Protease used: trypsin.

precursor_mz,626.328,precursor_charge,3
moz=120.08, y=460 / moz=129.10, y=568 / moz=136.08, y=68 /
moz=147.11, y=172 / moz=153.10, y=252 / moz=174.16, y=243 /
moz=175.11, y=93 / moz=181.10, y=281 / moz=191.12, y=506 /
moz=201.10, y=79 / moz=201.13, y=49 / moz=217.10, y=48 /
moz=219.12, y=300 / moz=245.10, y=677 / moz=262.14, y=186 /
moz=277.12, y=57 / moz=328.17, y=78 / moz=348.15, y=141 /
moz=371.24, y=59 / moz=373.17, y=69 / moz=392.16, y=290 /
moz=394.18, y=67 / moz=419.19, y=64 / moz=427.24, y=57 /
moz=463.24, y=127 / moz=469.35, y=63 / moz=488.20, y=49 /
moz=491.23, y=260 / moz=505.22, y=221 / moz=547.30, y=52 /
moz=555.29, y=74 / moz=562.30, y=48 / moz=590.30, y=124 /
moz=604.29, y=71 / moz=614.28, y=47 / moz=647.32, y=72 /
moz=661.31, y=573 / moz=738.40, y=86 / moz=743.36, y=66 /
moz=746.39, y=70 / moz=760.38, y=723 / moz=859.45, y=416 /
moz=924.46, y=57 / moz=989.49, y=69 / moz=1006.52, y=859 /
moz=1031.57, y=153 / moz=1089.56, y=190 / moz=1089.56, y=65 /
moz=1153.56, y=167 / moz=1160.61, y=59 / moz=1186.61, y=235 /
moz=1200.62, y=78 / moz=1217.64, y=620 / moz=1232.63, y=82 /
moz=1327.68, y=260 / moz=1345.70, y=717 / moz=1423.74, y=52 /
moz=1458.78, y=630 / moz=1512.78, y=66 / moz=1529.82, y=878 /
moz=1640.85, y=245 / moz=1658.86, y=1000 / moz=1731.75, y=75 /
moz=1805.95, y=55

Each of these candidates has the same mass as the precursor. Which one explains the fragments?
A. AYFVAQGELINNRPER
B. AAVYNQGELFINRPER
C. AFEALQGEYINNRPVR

C, namely AFEALQGEYINNRPVR.

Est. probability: 0.99
Marked peaks: 371.24: y3 | 1031.57: y8 | 1160.61: y9 | 1217.64: y10 | 1345.70: y11 | 1458.78: y12 | 1529.82: y13 | 1658.86: y14 | 1805.95: y15 | 348.15: b3 | 419.19: b4 | 738.40: y6-NH3 | 1200.62: y10-NH3 | 1327.68: y11-H2O | 1512.78: y13-NH3 | 1640.85: y14-H2O | 191.12: a2 | 120.08: immonium F | 136.08: immonium Y